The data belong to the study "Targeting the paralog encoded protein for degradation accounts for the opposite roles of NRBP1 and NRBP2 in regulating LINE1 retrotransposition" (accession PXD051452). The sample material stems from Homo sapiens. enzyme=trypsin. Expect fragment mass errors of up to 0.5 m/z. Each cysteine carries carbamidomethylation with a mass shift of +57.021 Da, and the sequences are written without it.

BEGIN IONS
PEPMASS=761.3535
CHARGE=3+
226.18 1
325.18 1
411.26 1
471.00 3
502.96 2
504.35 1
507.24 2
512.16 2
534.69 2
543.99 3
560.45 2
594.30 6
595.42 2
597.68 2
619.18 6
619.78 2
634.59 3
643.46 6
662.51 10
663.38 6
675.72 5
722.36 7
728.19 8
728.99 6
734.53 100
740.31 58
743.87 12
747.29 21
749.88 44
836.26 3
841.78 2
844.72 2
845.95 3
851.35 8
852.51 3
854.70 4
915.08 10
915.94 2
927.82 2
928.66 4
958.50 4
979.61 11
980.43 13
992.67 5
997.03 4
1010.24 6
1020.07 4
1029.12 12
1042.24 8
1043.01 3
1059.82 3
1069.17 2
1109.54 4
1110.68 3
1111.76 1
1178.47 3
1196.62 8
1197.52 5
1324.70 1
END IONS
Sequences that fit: {"(+26.02)-QAVEM(+15.99)KNDKSEEEQSSSSVK": 0.85, "none of these": 0.15}
Monoisotopic mass: 2281.0380 Da | Mass error: +0.3 ppm | Share of listed intensity explained: 24% | Cleavages seen: 11 of 19 | Source protein: Heterogeneous nuclear ribonucleoproteins C1/C2 (HNRNPC, P07910) | Location: 224-243 | Species: Homo sapiens | Stretches of unproven order: Q1-A2, M5-D8, S16-K20
Labelled peaks:
y5	507.24
y6	594.30
y7	722.36
y8	851.35
y9	980.43
y10	1109.54
y11	1196.62
y12	1324.70
y12++	662.51
y16++	915.08
y17++	979.61
y18++	1029.12
b2	226.18
b3	325.18
b8	958.50
y11-H2O	1178.47
y6 isotope	595.42
y8 isotope	852.51
y10 isotope	1110.68
y11 isotope	1197.52